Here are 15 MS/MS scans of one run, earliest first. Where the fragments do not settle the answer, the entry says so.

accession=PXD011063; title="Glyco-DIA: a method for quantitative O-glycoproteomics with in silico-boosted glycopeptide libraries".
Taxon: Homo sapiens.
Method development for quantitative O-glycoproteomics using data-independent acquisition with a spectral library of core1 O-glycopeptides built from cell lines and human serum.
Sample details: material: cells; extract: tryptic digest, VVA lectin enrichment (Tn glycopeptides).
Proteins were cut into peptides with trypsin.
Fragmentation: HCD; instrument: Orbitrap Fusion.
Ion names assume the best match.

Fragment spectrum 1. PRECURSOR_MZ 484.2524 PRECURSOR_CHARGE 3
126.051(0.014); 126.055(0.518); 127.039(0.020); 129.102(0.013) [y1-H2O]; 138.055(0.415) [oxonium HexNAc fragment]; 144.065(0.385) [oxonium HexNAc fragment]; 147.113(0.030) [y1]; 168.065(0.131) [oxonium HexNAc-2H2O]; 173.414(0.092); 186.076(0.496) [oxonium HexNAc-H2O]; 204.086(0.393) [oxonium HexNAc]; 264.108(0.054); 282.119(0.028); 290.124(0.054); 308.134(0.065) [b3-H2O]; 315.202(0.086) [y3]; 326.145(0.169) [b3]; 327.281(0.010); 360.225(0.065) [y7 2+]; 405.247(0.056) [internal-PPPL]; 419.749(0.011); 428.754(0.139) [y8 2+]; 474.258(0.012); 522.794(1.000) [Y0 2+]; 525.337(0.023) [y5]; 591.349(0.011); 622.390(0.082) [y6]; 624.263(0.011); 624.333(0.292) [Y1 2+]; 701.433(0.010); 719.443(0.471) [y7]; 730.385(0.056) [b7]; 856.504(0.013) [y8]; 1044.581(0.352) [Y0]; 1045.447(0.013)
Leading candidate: STHPPPLPAK with O-linked sugar of composition HexNAc2 (+406.159 Da); the site is not settled
Certainty: 90%

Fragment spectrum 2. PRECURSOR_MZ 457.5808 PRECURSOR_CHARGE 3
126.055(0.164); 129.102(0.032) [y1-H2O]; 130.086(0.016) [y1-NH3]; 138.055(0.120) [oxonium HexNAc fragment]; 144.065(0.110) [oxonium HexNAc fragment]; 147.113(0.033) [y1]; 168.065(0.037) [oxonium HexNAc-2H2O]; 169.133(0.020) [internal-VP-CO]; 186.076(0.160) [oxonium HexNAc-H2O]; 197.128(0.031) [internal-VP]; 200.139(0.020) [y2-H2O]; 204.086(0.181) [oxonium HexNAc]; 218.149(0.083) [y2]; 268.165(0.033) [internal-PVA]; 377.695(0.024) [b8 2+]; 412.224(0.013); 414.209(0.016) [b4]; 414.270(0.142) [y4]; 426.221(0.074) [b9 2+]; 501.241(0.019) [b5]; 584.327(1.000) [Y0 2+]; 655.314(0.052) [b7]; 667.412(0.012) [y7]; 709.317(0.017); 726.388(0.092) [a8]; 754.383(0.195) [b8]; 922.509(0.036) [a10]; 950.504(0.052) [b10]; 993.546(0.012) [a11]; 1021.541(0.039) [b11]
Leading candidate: GRAES[Glycan:O-HexNAc1]PGVPVAK
Certainty: 90%
Elemental formula: C58H99N17O21
Backbone bonds with an ion: 7 of 11
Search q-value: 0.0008
Protein's organism: Homo sapiens
Order not shown by the fragments: G1-E4, P6-G7

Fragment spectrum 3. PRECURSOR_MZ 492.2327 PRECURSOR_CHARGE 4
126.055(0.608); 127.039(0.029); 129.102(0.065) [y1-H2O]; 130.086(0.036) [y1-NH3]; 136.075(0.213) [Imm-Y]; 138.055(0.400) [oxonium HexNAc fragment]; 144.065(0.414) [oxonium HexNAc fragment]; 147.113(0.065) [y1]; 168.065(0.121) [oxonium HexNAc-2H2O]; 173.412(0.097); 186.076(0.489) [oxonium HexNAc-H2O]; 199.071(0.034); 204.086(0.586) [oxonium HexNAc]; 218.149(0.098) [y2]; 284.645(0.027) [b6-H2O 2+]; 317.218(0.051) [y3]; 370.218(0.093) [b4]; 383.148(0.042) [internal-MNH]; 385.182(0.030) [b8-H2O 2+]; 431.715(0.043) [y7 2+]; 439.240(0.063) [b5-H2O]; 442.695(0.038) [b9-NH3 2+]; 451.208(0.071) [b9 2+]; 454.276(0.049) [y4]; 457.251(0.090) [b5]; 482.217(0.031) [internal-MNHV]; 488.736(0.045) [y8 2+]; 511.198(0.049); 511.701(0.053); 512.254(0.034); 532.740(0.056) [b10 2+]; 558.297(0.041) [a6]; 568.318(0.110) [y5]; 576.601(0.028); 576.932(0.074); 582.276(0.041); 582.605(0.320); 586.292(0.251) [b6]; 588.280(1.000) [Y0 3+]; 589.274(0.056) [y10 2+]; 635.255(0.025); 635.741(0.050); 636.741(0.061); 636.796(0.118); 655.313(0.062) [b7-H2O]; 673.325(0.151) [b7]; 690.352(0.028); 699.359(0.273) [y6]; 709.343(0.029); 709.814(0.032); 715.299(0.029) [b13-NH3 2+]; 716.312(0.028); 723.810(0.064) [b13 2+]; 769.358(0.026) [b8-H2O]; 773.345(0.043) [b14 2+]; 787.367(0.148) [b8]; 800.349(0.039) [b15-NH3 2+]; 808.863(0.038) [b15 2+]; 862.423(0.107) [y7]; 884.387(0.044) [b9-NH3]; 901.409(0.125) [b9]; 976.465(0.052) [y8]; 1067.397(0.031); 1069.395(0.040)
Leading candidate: RAAASESNNYMNHVAK, carrying O-linked sugar of composition HexNAc1 (+203.079 Da) at an undetermined site
Certainty: 90%

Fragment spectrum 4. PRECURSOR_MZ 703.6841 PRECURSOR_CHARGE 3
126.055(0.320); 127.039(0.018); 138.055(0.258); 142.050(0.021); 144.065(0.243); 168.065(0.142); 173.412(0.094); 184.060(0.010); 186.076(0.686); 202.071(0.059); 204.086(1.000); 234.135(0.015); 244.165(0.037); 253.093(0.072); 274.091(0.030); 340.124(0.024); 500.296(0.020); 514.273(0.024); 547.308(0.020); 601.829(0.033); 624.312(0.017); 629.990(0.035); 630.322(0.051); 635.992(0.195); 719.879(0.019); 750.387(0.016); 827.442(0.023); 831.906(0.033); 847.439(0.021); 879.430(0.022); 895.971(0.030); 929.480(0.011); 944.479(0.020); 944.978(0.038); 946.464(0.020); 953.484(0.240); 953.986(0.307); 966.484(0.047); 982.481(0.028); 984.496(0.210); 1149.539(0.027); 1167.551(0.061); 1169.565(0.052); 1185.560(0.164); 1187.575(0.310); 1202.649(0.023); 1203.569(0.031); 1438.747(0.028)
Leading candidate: no peptide assigned

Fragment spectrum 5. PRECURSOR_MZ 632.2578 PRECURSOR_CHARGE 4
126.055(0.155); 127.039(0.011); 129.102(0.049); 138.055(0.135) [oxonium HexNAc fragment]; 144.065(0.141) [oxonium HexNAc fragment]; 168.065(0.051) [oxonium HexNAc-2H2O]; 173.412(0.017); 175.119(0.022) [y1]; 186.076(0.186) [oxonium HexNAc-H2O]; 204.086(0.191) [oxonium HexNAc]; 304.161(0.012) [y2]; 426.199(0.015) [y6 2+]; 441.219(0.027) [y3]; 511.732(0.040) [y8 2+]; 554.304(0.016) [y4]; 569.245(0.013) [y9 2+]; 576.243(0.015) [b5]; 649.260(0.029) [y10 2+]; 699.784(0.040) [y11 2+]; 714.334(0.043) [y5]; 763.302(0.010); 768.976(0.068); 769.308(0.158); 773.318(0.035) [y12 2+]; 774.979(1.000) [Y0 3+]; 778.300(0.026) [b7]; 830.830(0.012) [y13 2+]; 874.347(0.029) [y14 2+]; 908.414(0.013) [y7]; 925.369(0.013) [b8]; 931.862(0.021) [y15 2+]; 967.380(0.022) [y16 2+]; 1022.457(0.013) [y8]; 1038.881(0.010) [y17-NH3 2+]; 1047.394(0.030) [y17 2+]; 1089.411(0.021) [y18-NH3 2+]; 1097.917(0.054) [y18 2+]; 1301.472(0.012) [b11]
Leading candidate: KTC[Carbamidomethyl]ADSDFTC[Carbamidomethyl]DNGHC[Carbamidomethyl]IHER plus O-linked sugar of composition HexNAc1 (+203.079 Da), site not determined
Certainty: 90%

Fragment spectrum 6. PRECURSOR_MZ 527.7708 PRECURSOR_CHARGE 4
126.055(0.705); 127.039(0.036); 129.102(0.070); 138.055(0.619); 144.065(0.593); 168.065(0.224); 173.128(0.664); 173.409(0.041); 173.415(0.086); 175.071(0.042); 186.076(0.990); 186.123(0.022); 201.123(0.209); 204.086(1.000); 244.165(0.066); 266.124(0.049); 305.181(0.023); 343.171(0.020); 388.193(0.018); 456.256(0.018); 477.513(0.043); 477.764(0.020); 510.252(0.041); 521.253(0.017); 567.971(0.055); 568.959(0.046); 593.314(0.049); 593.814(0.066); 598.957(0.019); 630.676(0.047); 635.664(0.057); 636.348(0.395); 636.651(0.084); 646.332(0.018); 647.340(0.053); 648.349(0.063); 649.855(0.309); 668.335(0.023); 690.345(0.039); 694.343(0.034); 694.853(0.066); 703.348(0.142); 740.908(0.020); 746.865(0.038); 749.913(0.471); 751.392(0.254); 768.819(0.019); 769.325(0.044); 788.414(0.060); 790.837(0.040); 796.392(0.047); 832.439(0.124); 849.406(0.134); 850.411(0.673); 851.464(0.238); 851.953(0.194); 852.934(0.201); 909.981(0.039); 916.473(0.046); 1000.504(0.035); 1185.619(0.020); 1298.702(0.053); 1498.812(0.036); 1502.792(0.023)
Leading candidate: none found

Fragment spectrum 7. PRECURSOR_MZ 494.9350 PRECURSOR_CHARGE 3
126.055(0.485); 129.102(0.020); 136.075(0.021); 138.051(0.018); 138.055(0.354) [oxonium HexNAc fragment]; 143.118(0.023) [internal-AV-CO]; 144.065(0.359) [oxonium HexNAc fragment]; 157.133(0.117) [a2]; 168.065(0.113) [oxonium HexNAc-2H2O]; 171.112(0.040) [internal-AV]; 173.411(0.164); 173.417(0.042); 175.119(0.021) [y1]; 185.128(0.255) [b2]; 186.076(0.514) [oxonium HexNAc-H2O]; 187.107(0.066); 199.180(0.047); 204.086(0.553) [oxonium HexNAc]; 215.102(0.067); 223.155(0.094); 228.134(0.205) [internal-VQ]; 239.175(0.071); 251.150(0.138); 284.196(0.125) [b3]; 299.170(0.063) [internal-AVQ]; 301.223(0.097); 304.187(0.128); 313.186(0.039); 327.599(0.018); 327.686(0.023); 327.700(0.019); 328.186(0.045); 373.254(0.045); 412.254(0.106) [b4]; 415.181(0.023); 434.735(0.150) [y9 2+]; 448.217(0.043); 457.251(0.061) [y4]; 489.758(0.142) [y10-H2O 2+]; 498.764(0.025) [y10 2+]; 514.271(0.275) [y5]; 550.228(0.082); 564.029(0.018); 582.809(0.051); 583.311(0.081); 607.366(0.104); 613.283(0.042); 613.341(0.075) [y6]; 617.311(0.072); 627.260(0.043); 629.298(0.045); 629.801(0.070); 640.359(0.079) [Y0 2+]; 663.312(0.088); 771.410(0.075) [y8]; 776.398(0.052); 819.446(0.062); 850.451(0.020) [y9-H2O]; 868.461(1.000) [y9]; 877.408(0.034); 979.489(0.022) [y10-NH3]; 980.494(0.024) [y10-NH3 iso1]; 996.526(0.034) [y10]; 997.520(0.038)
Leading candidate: IAVQPGT[Glycan:O-HexNAc1]VGPQGR
Certainty: 90%
Elemental formula: C63H107N19O22
Backbone bonds with an ion: 8 of 12
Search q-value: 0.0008
Protein's organism: Homo sapiens
Order not shown by the fragments: I1-A2, G6-T7, P10-G12

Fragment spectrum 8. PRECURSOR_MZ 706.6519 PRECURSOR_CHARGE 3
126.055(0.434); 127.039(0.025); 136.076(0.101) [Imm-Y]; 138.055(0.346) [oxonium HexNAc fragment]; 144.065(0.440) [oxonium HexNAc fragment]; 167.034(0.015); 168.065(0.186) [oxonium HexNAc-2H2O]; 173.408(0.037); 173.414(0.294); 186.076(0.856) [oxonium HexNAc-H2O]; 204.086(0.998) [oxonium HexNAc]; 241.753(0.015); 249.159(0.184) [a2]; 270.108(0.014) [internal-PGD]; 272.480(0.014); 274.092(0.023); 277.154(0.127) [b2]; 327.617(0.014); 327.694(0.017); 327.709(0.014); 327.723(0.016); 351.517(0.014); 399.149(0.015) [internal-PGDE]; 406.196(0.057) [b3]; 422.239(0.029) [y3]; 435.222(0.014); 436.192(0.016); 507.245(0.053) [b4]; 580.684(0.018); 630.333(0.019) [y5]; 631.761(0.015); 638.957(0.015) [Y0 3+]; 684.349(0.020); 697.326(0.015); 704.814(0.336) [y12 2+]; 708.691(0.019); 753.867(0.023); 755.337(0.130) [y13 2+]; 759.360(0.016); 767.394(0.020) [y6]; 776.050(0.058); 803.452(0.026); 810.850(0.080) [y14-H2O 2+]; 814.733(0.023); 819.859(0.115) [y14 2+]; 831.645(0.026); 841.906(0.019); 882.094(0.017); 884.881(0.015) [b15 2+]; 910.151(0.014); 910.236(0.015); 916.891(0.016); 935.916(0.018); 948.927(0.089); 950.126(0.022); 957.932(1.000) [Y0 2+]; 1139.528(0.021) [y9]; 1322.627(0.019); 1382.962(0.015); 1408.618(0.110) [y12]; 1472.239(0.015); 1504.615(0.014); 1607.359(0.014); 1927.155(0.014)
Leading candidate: YLET[Glycan:O-HexNAc1]PGDENEHAHFQK
Certainty: 90%
Elemental formula: C92H132N24O34
Backbone bonds with an ion: 8 of 15
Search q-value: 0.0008
Protein's organism: Homo sapiens
Order not shown by the fragments: Y1-L2, P5-D7, E8-E10, A12-H13, F14-Q15

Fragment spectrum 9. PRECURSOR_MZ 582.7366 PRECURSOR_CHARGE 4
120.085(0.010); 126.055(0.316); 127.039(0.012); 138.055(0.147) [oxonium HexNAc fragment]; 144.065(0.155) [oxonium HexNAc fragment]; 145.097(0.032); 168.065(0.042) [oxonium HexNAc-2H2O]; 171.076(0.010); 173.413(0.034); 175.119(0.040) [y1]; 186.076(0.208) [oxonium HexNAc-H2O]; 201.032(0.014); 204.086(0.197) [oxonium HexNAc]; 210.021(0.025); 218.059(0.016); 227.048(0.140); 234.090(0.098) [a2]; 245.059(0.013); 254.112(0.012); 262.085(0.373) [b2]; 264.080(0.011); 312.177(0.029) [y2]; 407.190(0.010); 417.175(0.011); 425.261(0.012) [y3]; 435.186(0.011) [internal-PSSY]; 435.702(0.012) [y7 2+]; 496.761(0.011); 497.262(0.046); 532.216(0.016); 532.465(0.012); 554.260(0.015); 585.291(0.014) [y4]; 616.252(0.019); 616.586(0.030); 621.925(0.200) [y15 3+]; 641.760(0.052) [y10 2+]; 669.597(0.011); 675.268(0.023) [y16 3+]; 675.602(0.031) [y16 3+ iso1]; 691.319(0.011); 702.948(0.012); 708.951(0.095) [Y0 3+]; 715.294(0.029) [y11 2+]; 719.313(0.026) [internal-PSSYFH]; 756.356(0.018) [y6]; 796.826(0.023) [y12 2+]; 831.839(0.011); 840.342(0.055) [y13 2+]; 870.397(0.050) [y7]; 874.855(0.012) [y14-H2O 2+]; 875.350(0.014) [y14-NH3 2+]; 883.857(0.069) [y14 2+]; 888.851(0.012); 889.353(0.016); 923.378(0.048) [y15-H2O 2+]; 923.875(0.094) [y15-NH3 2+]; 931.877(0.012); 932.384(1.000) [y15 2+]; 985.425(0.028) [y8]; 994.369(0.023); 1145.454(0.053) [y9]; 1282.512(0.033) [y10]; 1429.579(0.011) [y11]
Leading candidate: TC[Carbamidomethyl]PSSYFHC[Carbamidomethyl]DNGNC[Carbamidomethyl]IHR and O-linked sugar of composition HexNAc1 (+203.079 Da), position not fixed by the fragments
Certainty: 90%

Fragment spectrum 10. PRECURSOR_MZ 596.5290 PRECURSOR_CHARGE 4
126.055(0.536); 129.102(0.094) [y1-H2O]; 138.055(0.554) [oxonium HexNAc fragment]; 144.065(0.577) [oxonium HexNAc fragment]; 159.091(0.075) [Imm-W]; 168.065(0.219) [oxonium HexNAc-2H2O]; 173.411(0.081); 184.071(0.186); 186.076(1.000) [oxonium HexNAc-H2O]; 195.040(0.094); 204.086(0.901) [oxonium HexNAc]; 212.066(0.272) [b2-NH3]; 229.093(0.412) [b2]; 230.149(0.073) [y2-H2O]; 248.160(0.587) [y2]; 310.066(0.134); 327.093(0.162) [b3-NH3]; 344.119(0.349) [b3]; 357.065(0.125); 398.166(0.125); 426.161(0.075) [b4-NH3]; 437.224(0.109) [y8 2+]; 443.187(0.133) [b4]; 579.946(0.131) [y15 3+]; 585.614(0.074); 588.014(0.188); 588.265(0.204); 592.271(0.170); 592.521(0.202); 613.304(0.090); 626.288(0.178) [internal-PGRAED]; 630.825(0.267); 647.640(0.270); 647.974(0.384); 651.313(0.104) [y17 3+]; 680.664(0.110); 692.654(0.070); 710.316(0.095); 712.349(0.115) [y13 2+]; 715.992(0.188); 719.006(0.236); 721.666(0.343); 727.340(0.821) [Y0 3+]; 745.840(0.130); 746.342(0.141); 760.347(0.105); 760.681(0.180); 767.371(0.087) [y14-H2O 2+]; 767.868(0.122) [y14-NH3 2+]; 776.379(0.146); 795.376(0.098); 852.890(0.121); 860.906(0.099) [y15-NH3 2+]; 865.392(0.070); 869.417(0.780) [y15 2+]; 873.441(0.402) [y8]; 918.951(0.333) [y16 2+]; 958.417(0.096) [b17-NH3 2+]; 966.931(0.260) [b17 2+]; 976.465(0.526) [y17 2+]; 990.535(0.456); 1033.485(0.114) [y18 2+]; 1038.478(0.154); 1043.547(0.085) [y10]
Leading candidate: NNDVWQNHEAVPGRAEDT[Glycan:O-HexNAc1]K
Certainty: 90%
Elemental formula: C99H151N31O38
Backbone bonds with an ion: 8 of 18
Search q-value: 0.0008
Protein's organism: Homo sapiens
Order not shown by the fragments: W5-Q6, N7-E9, A10-V11, P12-D17, T18-K19

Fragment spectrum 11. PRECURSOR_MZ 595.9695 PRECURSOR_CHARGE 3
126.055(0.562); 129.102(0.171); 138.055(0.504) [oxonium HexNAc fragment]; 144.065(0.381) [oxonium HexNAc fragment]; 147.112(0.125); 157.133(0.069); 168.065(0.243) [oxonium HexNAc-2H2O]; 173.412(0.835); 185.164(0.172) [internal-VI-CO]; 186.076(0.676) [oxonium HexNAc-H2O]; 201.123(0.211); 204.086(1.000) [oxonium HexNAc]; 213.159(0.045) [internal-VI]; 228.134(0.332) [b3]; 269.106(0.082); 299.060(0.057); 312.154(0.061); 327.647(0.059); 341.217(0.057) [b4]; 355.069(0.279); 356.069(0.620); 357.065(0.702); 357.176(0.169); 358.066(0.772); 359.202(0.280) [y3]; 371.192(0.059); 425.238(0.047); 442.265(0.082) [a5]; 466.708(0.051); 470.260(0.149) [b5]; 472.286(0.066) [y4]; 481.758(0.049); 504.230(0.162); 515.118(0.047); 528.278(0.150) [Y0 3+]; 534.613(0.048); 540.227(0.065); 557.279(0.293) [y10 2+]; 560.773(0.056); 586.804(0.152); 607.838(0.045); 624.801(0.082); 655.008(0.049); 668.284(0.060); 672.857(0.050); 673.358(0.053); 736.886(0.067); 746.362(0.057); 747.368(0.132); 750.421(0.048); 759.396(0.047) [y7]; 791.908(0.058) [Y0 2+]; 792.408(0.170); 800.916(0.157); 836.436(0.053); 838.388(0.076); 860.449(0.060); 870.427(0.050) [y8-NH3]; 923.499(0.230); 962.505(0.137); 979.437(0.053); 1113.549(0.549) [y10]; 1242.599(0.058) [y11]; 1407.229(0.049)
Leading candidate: GAVIEPEQGTELPSR with O-linked sugar of composition HexNAc1 (+203.079 Da) (unlocalised)
Certainty: 90%

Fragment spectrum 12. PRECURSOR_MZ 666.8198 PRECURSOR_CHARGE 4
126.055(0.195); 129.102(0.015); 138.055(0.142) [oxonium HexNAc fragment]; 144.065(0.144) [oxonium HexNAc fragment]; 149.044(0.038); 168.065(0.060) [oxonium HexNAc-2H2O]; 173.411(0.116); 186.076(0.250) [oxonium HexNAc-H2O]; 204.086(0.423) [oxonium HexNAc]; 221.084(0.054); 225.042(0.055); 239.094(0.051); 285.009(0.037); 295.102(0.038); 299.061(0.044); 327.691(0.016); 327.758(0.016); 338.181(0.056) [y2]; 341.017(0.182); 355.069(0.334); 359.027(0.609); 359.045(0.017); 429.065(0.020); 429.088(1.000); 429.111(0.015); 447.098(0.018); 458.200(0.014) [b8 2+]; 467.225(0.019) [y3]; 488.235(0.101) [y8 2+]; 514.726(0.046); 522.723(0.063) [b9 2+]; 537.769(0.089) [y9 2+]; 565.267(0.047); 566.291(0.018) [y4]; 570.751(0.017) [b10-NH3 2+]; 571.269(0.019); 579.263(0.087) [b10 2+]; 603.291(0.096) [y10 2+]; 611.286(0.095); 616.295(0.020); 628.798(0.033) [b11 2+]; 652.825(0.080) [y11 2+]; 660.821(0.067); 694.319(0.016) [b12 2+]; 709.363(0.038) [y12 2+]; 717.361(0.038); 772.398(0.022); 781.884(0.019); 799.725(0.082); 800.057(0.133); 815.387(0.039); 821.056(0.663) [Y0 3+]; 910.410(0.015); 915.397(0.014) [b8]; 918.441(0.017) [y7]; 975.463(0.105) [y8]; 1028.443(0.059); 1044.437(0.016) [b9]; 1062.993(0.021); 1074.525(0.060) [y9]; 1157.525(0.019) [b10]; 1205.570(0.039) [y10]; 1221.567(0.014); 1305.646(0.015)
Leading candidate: GAM[Oxidation]RPEQEELVMVGT[Glycan:O-HexNAc1]NHVEYR
Certainty: 90%
Elemental formula: C111H178N32O40S2
Backbone bonds with an ion: 10 of 20
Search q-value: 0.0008
Protein's organism: Homo sapiens
Order not shown by the fragments: G1-E8, T15-H17, Y20-R21

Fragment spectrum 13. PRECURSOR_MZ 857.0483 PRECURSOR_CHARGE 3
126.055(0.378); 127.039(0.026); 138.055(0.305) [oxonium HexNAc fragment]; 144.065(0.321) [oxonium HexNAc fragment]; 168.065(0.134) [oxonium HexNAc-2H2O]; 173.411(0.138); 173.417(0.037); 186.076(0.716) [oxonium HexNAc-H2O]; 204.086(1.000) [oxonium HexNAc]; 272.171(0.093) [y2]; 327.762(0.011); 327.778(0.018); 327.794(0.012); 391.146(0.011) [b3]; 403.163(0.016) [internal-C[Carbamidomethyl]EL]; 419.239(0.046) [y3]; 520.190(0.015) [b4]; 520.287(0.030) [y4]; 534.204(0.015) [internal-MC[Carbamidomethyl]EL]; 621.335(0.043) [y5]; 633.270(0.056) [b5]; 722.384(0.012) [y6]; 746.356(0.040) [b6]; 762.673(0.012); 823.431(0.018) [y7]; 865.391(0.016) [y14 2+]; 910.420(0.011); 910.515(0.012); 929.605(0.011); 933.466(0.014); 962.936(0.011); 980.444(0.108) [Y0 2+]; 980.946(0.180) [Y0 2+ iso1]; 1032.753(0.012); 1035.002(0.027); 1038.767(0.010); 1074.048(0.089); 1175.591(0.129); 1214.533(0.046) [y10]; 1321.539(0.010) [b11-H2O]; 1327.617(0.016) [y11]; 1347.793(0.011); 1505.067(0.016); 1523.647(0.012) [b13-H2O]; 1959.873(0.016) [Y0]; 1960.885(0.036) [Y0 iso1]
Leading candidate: VMC[Carbamidomethyl]ELIDM[Oxidation]ETTTTFPR, carrying O-linked sugar of composition HexNAc3 (+609.238 Da) at an undetermined site
Certainty: 90%

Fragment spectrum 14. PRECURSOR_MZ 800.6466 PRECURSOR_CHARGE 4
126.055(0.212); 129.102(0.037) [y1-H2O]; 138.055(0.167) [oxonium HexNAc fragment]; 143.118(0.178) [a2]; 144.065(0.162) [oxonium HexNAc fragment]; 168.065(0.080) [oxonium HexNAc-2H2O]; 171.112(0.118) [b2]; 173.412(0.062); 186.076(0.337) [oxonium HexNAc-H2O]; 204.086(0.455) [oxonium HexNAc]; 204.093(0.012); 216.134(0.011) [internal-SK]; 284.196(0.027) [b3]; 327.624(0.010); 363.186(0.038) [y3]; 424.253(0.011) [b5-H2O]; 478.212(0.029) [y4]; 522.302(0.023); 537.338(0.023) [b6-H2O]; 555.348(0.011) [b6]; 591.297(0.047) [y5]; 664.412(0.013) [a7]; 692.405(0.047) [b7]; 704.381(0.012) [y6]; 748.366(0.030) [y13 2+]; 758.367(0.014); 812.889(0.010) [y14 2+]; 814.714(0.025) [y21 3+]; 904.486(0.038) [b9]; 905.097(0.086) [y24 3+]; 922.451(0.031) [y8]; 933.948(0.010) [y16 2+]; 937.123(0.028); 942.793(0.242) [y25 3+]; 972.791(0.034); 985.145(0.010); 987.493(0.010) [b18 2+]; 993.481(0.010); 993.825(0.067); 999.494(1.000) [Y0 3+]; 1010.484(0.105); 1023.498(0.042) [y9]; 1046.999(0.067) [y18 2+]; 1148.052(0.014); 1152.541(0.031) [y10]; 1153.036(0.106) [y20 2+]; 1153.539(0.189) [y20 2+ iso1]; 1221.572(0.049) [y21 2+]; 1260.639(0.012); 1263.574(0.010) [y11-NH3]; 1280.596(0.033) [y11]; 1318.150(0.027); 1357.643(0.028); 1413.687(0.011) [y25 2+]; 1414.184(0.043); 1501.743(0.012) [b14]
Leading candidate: AVLGTIHPDPEIEESKQETSMILDSEK with O-linked sugar of composition HexNAc1 (+203.079 Da) (unlocalised)
Certainty: 90%

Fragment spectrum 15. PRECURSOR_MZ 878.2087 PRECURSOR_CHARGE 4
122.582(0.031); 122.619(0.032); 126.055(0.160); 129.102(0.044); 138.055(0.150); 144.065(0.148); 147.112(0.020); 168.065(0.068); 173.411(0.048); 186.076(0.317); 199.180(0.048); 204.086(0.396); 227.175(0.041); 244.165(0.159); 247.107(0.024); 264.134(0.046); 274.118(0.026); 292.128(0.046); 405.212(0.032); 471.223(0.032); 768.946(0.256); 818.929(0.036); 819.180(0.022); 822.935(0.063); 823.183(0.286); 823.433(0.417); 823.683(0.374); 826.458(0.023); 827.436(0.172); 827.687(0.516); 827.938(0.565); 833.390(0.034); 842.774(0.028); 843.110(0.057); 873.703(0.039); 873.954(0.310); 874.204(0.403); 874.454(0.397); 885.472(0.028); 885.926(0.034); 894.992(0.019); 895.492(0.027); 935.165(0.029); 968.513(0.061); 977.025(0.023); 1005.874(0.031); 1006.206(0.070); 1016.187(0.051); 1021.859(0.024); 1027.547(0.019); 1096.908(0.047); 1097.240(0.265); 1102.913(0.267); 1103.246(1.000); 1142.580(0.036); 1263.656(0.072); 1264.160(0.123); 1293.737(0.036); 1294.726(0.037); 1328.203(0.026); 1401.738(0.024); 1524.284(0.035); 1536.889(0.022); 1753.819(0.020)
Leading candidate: no confident match